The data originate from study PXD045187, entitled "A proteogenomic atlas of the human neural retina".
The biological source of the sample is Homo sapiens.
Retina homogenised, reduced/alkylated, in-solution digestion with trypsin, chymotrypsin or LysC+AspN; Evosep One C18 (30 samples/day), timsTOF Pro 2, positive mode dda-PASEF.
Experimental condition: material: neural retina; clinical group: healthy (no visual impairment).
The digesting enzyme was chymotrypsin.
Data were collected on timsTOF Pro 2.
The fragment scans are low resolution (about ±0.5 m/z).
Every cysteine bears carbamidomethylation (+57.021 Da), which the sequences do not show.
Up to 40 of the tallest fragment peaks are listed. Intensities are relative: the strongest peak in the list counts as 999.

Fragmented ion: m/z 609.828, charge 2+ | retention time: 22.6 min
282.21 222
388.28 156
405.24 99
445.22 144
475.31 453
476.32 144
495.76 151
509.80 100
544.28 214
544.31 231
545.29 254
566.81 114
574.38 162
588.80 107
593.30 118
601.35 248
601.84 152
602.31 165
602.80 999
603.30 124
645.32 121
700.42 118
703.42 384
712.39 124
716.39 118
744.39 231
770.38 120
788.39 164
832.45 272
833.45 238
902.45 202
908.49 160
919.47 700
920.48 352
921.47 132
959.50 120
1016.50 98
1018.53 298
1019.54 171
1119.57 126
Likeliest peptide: VTVSEEVSKQL (confidence 99%)
Molecular formula: C52H91N13O20 | Share of listed intensity explained: 53% | Bond coverage: 10 of 10 | Source protein: A-kinase anchor protein 12 (AKAP12, Q02952) | Termini: one end was not made by the enzyme | Stretches of unproven order: none
Peaks accounted for: 919.47 y8 | 475.31 y4 | 703.42 y6 | 920.48 y8 isotope | 1018.53 y9 | 832.45 y7 | 544.31 b10(2+) | 744.39 b7 | 282.21 b3-18 | 902.45 y8-17 | 1019.54 y9 isotope | 574.38 y5 | 388.28 y3 | 476.32 y4 isotope | 1119.57 y10 | 645.32 b6 | 959.50 b9 | 716.39 a7 | 509.80 y9(2+)